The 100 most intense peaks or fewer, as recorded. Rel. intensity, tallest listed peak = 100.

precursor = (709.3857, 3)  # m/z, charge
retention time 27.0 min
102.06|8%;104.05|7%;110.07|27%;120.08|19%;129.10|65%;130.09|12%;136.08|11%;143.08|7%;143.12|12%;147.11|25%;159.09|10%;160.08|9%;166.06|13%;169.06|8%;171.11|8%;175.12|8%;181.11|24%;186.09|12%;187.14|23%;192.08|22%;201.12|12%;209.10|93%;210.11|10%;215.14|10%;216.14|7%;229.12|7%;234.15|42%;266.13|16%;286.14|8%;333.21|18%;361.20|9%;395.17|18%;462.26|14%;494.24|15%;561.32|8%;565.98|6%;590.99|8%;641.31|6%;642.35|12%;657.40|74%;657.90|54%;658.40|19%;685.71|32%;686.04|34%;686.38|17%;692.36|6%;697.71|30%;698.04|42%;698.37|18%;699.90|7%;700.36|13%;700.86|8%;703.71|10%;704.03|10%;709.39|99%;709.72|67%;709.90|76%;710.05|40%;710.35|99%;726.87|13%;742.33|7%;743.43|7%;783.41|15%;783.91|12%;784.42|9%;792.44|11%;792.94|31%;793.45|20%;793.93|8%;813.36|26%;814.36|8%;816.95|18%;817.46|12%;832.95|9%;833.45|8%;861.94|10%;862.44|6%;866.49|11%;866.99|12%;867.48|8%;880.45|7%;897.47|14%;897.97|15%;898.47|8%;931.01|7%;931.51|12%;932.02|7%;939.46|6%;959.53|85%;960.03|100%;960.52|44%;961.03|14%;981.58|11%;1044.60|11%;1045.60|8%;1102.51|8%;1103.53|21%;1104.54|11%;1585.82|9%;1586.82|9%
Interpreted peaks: y1 +K = 147.11, y2 +S = 234.15, y3 +V = 333.21, y4 +E = 462.26, y5 +V = 561.32, y10 = 1044.60, y12²⁺ +IR = 657.40, y14²⁺ +GD = 743.43, y15²⁺ +F = 816.95, y16²⁺ +V = 866.49, y17²⁺ +E = 931.01, y18²⁺ +G = 959.53, y19³⁺ +H = 685.71, b2 +AH = 209.10, b3 +G = 266.13, b4 +E = 395.17, b5 +V = 494.24, b6 +F = 641.31, b8 +GD = 813.36, b14²⁺ = 726.87, b15²⁺ +I = 783.41, b16²⁺ +V = 832.95, b17²⁺ +E = 897.47, y1-H2O = 129.10, y1-NH3 = 130.09, y2-H2O = 216.14, a2 = 181.11, precursor-NH3³⁺ = 703.71, internal-TI-CO = 187.14, internal-EV-CO = 201.12, internal-TI = 215.14, internal-EV = 229.12, internal-GEV = 286.14, E immonium = 102.06, H immonium = 110.07, F immonium = 120.08, b2 13C = 210.11, y12²⁺ 13C = 657.90, y12²⁺ 13C2 = 658.40, y19³⁺ 13C = 686.04, y19³⁺ 13C2 = 686.38, b8 13C = 814.36, b16²⁺ 13C = 833.45, y16²⁺ 13C = 866.99, b17²⁺ 13C = 897.97, b17²⁺ 13C2 = 898.47, y17²⁺ 13C = 931.51, y18²⁺ 13C = 960.03, y18²⁺ 13C2 = 960.52, y18²⁺ 13C3 = 961.03, y10 13C = 1045.60
Best hit: AHGEVFGDIRPATTIVEVSK
Estimated confidence: 0.99
Theoretical neutral mass: 2125.1168 Da; Mass error: +8.7 ppm; Explained intensity: 57%; Cleavages seen: 14 of 19; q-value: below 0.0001; Protein match: RidA family protein (C3Y92_18620, A0A4P6HPC9); Location: 91-110; Measured neutral mass: 2125.135 Da; Stretches of unproven order: G7-D8, I9-R10, P11-T14

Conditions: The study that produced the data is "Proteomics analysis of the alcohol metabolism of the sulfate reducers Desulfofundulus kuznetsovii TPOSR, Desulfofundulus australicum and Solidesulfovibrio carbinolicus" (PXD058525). Conditions of this sample: material: cells; genotype: wild type; treatment: electron donor: methanol; dose: 20 mM; medium: sulfate basal medium with cobalt and vitamin B12; time: mid-exponential phase. Proteins were cut into peptides with trypsin. Tandem mass spectra were obtained on Orbitrap Exploris 480 by means of HCD fragmentation.